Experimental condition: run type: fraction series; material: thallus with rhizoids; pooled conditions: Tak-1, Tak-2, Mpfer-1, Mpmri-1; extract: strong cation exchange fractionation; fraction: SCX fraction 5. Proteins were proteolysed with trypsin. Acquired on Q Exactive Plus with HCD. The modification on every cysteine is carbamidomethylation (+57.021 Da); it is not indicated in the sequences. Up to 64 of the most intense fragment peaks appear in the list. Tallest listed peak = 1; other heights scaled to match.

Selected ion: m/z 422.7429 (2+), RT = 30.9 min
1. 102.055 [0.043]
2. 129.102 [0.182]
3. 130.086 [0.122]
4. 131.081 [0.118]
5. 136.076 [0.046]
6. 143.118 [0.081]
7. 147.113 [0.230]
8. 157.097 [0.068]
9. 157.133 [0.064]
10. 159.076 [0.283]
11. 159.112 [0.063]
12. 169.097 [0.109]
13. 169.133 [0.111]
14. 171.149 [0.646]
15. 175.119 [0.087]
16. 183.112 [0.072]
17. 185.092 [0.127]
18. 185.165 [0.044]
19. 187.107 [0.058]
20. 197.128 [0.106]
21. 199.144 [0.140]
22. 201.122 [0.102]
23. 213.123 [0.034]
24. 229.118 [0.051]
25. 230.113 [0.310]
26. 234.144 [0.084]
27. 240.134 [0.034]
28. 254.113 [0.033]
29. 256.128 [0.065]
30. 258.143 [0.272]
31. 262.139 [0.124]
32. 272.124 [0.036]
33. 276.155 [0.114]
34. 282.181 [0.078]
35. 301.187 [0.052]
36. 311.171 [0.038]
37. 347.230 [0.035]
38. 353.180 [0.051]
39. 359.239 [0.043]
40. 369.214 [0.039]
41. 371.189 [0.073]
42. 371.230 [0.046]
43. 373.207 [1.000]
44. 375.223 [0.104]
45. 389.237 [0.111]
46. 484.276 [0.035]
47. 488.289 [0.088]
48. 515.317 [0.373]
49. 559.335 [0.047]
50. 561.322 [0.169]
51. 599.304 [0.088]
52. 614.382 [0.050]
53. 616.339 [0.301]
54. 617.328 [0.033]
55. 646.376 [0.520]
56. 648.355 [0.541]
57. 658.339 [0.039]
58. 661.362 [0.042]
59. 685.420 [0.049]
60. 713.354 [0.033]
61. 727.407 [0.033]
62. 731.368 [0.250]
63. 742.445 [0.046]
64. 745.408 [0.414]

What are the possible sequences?
- VPSSVLDK: 99%

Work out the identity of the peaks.
m/z 129.10: y1-H2O
m/z 130.09: y1-NH3
m/z 147.11: y1
m/z 169.13: a2
m/z 197.13: b2
m/z 254.11: PSS-H2O internal
m/z 262.14: y2
m/z 272.12: PSS internal
m/z 353.18: b4-H2O
m/z 371.19: b4
m/z 373.21: y7²⁺
m/z 375.22: y3
m/z 484.28: PSSVL internal
m/z 561.32: y5
m/z 599.30: PSSVLD internal
m/z 648.36: y6
m/z 745.41: y7

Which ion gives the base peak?
At m/z 373.207 the ion is y7²⁺, which denotes the last 7 residues (PSSVLDK), charge 2+.

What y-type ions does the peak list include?
y1, y2, y3, y5, y6 and y7.